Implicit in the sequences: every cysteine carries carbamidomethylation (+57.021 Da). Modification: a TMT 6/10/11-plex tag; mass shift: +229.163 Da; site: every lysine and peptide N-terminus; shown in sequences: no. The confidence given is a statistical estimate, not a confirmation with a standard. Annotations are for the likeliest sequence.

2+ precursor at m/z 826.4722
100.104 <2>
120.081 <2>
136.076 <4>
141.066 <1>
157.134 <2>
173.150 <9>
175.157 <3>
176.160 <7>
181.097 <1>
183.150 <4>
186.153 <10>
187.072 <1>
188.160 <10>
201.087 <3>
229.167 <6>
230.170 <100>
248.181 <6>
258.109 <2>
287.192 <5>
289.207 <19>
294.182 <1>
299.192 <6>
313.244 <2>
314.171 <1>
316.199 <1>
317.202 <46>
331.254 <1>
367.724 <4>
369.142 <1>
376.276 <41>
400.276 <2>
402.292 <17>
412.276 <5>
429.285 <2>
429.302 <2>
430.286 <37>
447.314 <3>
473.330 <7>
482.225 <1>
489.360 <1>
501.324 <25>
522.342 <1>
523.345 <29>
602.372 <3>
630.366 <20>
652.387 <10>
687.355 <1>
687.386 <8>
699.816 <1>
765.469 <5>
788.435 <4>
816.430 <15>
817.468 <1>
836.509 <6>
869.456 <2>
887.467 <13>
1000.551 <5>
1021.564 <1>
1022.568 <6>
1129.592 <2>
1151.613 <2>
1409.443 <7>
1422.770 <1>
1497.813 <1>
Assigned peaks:
| m/z | ion |
|---|---|
| 120.081 | immonium F |
| 187.072 | int(EG) |
| 201.087 | int(AE) |
| 230.170 | intact tag |
| 258.109 | int(AEG) |
| 289.207 | a1 |
| 314.171 | int(LAE) |
| 317.202 | b1 |
| 376.276 | y1 |
| 402.292 | a2 |
| 412.276 | b2-H2O |
| 430.286 | b2 |
| 473.330 | a3 |
| 501.324 | b3 |
| 523.345 | y2 |
| 602.372 | a4 |
| 630.366 | b4 |
| 652.387 | y3 |
| 687.386 | b5 |
| 765.469 | y4 |
| 788.435 | a6 |
| 816.430 | b6 |
| 817.468 | precursor-H2O^2 |
| 836.509 | y5 |
| 869.456 | b7-H2O |
| 887.467 | b7 |
| 1000.551 | b8 |
| 1022.568 | y7 |
| 1129.592 | b9 |
| 1151.613 | y8 |
Proposed peptide: SLAEGEALEFK
Est. probability: 0.99
Other contenders: none found
Elemental formula: C69[13C]8H124N14[15N]2O23
Calculated mass: 1650.9234 Da
Error: +3.9 ppm
Explained intensity: 80%
Cleavages seen: 10 of 10
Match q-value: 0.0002
Organism: Emiliania huxleyi
Order not fixed by the main ion series: none

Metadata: The sample is from Emiliania huxleyi. Protein cleavage by trypsin. Which instrument and fragmentation? Q Exactive HF and HCD.